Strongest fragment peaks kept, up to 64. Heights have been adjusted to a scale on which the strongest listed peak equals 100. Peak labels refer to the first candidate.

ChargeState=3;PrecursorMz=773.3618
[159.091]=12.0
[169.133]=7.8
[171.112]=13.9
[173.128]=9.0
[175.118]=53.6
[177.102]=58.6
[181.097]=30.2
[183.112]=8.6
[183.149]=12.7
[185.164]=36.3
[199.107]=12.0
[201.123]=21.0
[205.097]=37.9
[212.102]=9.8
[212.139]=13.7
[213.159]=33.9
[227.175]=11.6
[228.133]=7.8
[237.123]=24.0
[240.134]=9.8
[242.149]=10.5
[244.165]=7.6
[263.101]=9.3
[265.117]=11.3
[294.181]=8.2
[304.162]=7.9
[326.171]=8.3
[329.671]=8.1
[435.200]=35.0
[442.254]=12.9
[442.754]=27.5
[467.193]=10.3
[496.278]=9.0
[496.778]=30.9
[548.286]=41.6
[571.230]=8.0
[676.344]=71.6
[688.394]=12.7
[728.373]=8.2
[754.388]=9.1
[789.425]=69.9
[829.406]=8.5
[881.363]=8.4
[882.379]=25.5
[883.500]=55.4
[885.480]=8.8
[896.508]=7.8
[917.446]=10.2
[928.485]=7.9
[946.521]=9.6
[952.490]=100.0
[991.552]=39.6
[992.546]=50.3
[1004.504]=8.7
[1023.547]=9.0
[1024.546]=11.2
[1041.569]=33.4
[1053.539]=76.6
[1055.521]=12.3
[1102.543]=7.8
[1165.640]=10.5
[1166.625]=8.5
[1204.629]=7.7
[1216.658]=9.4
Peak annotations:
  175.118 y1
  304.162 y2
  435.200 y3
  548.286 y4
  676.344 y5
  789.425 y6
  952.490 y7
  1053.539 y8
  1166.625 y9
  205.097 b2
  467.193 b4
  329.671 y5-H2O++
  917.446 y15-H2O++
  177.102 a2
  228.133 NL internal
  237.123 TY-CO internal
  242.149 LQ internal
  263.101 FD internal
  265.117 TY internal
Peptide: GFFDPN(deam)TEENLTYLQLMER (40%); GFFDPNTEEN(deam)LTYLQLMER (35%); GFFDPNTEENLTYLQLMER selected as M+1 (25%)
Protein match: Plectin (PLEC, Q15149)

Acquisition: The specimen is from Homo sapiens. Recorded for this sample: material: colon mucosal biopsy (sigmoid colon); clinical group: healthy; treatment: formalin-fixed paraffin-embedded; time: 0 min before stabilization; method: label-free nanoLC-MS/MS, Q Exactive Plus, positive HCD. The peptides come from proteins digested with trypsin. How were the ions fragmented? By HCD.